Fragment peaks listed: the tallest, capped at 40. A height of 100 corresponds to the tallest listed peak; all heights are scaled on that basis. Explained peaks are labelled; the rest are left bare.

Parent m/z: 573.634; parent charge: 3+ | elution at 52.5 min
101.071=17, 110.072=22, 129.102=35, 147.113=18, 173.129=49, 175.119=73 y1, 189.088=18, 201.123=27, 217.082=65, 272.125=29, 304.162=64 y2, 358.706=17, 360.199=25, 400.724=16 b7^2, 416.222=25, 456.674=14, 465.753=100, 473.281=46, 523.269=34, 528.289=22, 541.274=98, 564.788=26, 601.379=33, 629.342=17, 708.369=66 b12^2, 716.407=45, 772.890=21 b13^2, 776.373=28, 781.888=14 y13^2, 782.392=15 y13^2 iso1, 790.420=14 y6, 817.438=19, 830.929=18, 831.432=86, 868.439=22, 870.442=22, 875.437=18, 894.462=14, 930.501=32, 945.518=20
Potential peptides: {"RIATSRDEMILEER": "90%"}
Mods: none
Chemical formula: C70H123N23O25S
Calculated mass: 1717.8781 Da
Cleavages seen: 5 of 13
Measured neutral mass: 1717.880 Da
Residues whose order the peaks leave open: I2-D7, M9-E12

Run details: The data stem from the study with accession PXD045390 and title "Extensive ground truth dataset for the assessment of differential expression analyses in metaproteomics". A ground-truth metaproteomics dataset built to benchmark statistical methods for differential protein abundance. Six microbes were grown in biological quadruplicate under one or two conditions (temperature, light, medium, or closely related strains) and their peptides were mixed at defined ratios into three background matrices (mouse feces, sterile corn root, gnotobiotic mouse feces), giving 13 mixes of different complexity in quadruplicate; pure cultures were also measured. Digestion was done with trypsin. Mass spectrometer: Orbitrap Exploris 480. Fragmentation method: HCD.